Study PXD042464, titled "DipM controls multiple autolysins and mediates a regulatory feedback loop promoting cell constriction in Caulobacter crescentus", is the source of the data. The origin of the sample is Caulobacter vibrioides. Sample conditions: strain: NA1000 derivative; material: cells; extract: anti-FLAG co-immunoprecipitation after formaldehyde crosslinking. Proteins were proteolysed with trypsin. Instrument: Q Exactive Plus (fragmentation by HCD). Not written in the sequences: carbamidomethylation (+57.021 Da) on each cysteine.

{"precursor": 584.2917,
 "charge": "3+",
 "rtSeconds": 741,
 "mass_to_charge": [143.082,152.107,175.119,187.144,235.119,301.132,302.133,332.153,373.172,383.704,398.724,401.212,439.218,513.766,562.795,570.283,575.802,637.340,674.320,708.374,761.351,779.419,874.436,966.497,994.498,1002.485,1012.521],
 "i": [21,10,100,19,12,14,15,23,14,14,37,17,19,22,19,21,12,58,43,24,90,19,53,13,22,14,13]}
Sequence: LTHYPHQLSGGEQQR
Confidence: fairly confident
Precursor mass error: -0.8 ppm | Share of listed intensity explained: 52% | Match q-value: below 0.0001 | Protein: ABC transporter ATP-binding protein (CCNA_01835, A0A0H3CAF2) | Residues: 142-156 | Organism: Caulobacter vibrioides
Labelled peaks: 175.12 [y1] | 187.14 [a2] | 235.12 [int. PH] | 301.13 [int. HY] | 439.22 [b7(2+)] | 570.28 [y10(2+)] | 674.32 [y6] | 761.35 [y7] | 874.44 [y8] | 1002.49 [y9]